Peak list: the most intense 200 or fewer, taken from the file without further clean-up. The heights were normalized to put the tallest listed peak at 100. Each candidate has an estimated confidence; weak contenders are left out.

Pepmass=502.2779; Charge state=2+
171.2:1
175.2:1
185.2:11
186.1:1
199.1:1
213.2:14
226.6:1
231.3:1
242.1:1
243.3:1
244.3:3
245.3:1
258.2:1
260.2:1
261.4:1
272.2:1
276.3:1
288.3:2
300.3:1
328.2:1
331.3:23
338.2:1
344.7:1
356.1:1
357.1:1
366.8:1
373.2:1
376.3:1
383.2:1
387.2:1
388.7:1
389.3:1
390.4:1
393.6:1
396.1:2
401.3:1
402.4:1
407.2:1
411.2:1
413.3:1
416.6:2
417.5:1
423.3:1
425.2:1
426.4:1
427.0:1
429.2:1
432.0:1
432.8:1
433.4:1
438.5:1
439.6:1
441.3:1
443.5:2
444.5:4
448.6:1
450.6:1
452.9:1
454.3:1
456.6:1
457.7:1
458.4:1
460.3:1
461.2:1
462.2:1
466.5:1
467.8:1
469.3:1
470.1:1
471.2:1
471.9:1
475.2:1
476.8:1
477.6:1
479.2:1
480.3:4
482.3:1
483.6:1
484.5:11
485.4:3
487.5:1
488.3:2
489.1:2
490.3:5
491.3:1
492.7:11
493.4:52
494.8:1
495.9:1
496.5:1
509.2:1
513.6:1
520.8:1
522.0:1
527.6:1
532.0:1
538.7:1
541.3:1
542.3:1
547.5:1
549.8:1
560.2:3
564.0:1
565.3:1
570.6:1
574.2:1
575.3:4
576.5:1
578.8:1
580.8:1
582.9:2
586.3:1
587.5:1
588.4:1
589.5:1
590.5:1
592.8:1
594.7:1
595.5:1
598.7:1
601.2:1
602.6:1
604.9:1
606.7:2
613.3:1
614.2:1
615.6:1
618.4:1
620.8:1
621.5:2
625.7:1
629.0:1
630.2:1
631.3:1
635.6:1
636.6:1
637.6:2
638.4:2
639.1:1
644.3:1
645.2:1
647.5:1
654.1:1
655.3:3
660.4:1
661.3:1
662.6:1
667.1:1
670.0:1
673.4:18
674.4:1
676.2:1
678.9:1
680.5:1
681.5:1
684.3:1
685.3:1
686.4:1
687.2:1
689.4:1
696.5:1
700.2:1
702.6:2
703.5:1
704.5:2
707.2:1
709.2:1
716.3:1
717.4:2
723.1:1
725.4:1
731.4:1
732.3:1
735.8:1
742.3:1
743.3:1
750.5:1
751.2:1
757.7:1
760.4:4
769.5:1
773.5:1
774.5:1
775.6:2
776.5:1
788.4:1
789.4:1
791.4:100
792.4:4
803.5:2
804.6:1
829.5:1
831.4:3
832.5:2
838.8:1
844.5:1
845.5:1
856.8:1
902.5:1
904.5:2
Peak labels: [(244.3, "y_2 +PK"), (331.3, "y_3 +S"), (575.3, "y_5 +MI"), (288.3, "y_5 2+"), (704.5, "y_6 +E"), (791.4, "y_7 +S"), (904.5, "y_8 +I"), (213.2, "b_2 +VI"), (560.2, "b_5 +SEM"), (673.4, "b_6 +I"), (760.4, "b_7 +S"), (655.3, "b_6-H2O"), (185.2, "a_2"), (493.4, "precursor-H2O 2+"), (576.5, "y_5 M+1"), (674.4, "b_6 M+1"), (792.4, "y_7 M+1")]
Proposed peptide: VISEMISPK
P(correct): 0.99
Modifications: none
Calculated monoisotopic mass: 1002.5420 Da
Explained intensity: 57%
Cleavages seen: 7 of 8
Observed mass: 1002.541 Da

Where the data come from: The study's record names Bathymodiolus thermophilus and Bathymodiolus azoricus. Digested with trypsin. Fragment m/z values are accurate only to about 0.5.